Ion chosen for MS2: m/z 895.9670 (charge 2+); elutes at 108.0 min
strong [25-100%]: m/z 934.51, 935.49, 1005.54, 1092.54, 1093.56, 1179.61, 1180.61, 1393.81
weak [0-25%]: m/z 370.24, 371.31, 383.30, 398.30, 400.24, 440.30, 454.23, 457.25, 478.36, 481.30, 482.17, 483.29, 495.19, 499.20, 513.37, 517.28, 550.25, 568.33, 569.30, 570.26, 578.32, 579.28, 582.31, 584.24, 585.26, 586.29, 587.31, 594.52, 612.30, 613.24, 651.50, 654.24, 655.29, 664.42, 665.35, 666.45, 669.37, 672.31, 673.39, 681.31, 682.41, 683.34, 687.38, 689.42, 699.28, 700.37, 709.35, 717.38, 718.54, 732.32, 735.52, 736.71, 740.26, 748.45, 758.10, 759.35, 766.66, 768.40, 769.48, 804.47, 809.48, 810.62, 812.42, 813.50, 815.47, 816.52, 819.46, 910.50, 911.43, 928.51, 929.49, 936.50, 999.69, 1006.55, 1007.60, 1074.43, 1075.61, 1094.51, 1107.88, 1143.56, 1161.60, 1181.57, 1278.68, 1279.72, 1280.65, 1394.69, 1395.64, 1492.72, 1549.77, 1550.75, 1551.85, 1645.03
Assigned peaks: 1179.61 y12, 934.51 y9, 1180.61 y12 M+1, 1092.54 y11, 935.49 y9 M+1, 1005.54 y10, 1393.81 y14, 1093.56 y11 M+1, 928.51 b10, 1549.77 y16, 1006.55 y10 M+1, 1394.69 y14 M+1, 1550.75 y16 M+1, 1278.68 y13, 665.35 y6, 612.30 b6, 910.50 b10-H2O, 1279.72 y13 M+1, 699.28 b7, 682.41 b7-NH3, 578.32 y5, 929.49 b10 M+1, 495.19 b5-H2O, 681.31 b7-H2O, 513.37 b5, 666.45 y6 M+1, 1161.60 y12-H2O, 768.40 b8-H2O, 398.30 b4, 613.24 b6 M+1, 370.24 a4, 1075.61 y11-NH3, 748.45 y7-H2O, 1492.72 y15, 579.28 y5 M+1
Suggested sequence: IQGVDVSSAAPTSGNFLK, 0.99
Modifications: none
Monoisotopic mass: 1789.9210 Da
Precursor error: -0.9 ppm
Share of listed intensity explained: 67%
Bond coverage: 11 of 17
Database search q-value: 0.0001
Protein: Cell wall surface anchor family protein (Bd0884, Q6MPH0)
Protein positions: 268-285

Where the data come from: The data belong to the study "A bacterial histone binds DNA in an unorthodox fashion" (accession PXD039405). The sample: organism: Bdellovibrio bacteriovorus; material: cells; extract: sucrose gradient top fraction (soluble cytosolic proteins); method: LTQ Orbitrap Velos, CID, 120 min stepped gradient. Cleaved with trypsin. The method of fragmentation was CID. Fragment masses are of low resolution, good to about 0.5 m/z.